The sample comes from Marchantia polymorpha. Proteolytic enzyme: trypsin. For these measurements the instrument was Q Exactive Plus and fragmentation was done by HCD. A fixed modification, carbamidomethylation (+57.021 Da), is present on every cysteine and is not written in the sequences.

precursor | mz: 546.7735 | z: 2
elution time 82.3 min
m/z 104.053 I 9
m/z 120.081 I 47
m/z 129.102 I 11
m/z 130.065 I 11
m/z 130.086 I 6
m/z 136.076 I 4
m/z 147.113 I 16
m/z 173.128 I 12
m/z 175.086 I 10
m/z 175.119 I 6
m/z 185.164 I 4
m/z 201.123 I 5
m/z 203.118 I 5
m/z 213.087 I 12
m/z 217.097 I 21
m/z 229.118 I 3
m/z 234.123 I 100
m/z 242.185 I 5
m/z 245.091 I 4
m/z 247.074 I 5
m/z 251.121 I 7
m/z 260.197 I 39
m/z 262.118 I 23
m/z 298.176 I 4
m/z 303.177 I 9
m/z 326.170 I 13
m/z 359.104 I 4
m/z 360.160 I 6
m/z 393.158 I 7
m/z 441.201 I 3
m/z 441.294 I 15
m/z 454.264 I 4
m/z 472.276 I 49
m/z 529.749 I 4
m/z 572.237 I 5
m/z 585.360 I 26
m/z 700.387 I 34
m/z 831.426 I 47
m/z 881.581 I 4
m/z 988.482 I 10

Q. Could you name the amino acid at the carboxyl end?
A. Lysine, i.e. K.

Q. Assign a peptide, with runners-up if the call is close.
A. NFMDLPN[+0.9840]IK
ID confidence: almost certain, 99%

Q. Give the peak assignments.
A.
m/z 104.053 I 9 immonium M
m/z 120.081 I 47 immonium F
m/z 129.102 I 11 y1-H2O
m/z 130.065 I 11 ?
m/z 130.086 I 6 y1-NH3
m/z 136.076 I 4 ?
m/z 147.113 I 16 y1
m/z 173.128 I 12 ?
m/z 175.086 I 10 ?
m/z 175.119 I 6 ?
m/z 185.164 I 4 ?
m/z 201.123 I 5 internal DL-CO
m/z 203.118 I 5 ?
m/z 213.087 I 12 internal PN[+0.9840]
m/z 217.097 I 21 ?
m/z 229.118 I 3 internal DL
m/z 234.123 I 100 a2
m/z 242.185 I 5 y2-H2O
m/z 245.091 I 4 b2-NH3
m/z 247.074 I 5 internal MD
m/z 251.121 I 7 ?
m/z 260.197 I 39 y2
m/z 262.118 I 23 b2
m/z 298.176 I 4 ?
m/z 303.177 I 9 ?
m/z 326.170 I 13 internal DLP
m/z 359.104 I 4 ?
m/z 360.160 I 6 internal MDL
m/z 393.158 I 7 b3
m/z 441.201 I 3 ?
m/z 441.294 I 15 ?
m/z 454.264 I 4 y4-H2O
m/z 472.276 I 49 y4
m/z 529.749 I 4 ?
m/z 572.237 I 5 ?
m/z 585.360 I 26 y5
m/z 700.387 I 34 y6
m/z 831.426 I 47 y7
m/z 881.581 I 4 ?
m/z 988.482 I 10 ?

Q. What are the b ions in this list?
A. b2 and b3.